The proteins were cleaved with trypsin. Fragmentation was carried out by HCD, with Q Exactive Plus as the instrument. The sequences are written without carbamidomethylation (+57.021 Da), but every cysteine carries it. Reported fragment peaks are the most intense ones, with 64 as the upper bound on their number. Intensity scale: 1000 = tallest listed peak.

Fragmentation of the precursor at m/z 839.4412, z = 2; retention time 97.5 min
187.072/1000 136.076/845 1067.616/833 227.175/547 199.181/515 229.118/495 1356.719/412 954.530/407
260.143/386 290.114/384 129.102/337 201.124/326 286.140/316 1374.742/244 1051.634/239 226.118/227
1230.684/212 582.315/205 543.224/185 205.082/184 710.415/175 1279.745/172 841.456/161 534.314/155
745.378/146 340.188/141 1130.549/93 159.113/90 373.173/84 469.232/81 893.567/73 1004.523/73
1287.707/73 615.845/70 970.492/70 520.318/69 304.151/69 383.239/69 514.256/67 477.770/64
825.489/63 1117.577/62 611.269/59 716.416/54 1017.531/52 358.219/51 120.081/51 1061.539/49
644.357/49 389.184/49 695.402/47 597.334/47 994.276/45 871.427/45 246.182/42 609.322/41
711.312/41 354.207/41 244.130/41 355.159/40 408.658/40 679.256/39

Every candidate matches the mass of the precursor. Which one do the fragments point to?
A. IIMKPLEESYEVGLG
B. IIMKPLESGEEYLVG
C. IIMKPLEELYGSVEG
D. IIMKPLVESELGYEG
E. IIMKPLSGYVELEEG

IIMKPLEELYGSVEG, candidate C. Matches (b and y ions) = 6 for A, 3 for B, 15 for C, 3 for D and 3 for E.

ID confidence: 0.99
Assignments: 136.08 [imm(Y)]; 187.07 [y2-H2O]; 199.18 [a2]; 201.12 [int VE-CO]; 205.08 [y2]; 226.12 [int GSV-H2O]; 227.18 [b2]; 229.12 [int VE]; 244.13 [int GSV]; 260.14 [int MK]; 286.14 [y3-H2O]; 304.15 [y3]; 340.19 [int PLE]; 358.22 [b3]; 373.17 [y4-H2O]; 469.23 [int PLEE]; 477.77 [b8++]; 534.31 [b9++]; 582.32 [int PLEEL]; 611.27 [y6]; 615.85 [b10++]; 644.36 [b11++]; 745.38 [int PLEELY]; 825.49 [b7]; 954.53 [b8]; 1067.62 [b9]; 1230.68 [b10]; 1287.71 [b11]; 1356.72 [b12-H2O]; 1374.74 [b12]